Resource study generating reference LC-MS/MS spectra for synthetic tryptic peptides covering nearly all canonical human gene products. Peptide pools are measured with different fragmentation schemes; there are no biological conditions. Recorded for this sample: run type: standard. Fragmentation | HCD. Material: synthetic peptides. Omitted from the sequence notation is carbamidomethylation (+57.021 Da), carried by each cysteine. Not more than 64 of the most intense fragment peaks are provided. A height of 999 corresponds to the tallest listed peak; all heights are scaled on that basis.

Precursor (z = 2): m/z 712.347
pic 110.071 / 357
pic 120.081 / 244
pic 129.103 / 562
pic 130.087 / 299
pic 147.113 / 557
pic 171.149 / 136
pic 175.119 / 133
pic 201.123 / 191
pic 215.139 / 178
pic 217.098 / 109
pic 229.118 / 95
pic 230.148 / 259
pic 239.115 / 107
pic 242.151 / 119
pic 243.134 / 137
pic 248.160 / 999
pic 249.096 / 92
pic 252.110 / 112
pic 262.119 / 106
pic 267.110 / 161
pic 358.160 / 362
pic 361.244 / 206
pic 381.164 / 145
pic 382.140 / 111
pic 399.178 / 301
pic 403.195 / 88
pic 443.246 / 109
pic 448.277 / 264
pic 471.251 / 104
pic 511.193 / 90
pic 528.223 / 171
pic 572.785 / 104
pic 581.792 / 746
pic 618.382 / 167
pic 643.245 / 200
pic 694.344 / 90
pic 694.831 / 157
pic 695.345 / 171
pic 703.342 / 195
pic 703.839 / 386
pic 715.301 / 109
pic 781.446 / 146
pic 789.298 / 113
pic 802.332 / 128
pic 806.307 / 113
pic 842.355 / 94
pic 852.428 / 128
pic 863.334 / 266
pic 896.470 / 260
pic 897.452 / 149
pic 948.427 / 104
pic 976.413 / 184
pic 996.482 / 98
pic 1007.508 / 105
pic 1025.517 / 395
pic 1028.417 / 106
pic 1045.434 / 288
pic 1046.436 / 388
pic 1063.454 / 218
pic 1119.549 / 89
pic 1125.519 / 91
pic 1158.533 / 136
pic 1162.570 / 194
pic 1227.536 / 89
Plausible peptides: {"FNHEDYGLSITK": "99%"}
Mods: none | Molecular formula: C64H94N16O21 | Monoisotopic mass: 1422.6779 Da | Explained intensity: 73% | Backbone bonds with an ion: 10 of 11 | Precursor neutral mass: 1422.679 Da | Order taken from the database: F1-N2
Explained peaks: 110.071: immonium H, 120.081: immonium F, 129.103: y1-H2O, 130.087: y1-NH3, 147.113: y1, 201.123: int LS, 215.139: int IT, 230.148: y2-H2O, 239.115: int HE-CO, 248.160: y2, 252.110: int NH, 262.119: b2, 267.110: int HE, 361.244: y3, 381.164: b3-H2O, 399.178: b3, 448.277: y4, 511.193: b4-NH3, 528.223: b4, 572.785: y10-H2O++, 581.792: y10++, 618.382: y6, 643.245: b5, 703.342: parent-H2O++, 703.839: parent-NH3++, 781.446: y7, 806.307: b6, 863.334: b7, 896.470: y8, 948.427: a8, 976.413: b8, 1007.508: y9-H2O, 1025.517: y9, 1045.434: b9-H2O, 1063.454: b9, 1158.533: b10-H2O, 1162.570: y10